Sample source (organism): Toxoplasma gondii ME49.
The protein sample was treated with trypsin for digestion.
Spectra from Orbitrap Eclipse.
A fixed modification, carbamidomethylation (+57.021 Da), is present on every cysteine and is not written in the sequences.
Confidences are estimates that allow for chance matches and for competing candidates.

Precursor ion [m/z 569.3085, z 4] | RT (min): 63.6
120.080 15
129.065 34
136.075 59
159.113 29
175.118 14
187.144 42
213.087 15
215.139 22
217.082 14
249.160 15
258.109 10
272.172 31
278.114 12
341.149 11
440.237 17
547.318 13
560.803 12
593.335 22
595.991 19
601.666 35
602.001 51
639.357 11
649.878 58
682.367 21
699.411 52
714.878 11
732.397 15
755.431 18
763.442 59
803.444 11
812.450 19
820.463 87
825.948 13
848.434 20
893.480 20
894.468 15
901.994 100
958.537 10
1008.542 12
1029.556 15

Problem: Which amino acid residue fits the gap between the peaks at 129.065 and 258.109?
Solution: It works out to 129.044, which fits glutamate (E) (residue mass 129.043).

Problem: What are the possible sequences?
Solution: GAETIYNQVIRPHLLEHQR
Conf.: almost certain

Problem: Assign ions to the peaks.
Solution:
b2	129.065
immonium Y	136.075
y1	175.118
internal TI-CO	187.144
internal TI	215.139
b3	258.109
internal YN	278.114
b4-H2O	341.149
y3	440.237
y9²⁺	593.335
y14³⁺	601.666
y14³⁺ 13C	602.001
y15³⁺	639.357
y10²⁺	649.878
y5	682.367
y11²⁺	699.411
y12²⁺	763.442
y13²⁺	820.463
y14-NH3²⁺	893.480
y14²⁺	901.994
y15²⁺	958.537
y8	1029.556

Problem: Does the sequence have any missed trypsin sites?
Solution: It has none.

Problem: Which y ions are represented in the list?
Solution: y1, y3, y5, y8, y9, y10, y11, y12, y13, y14 and y15.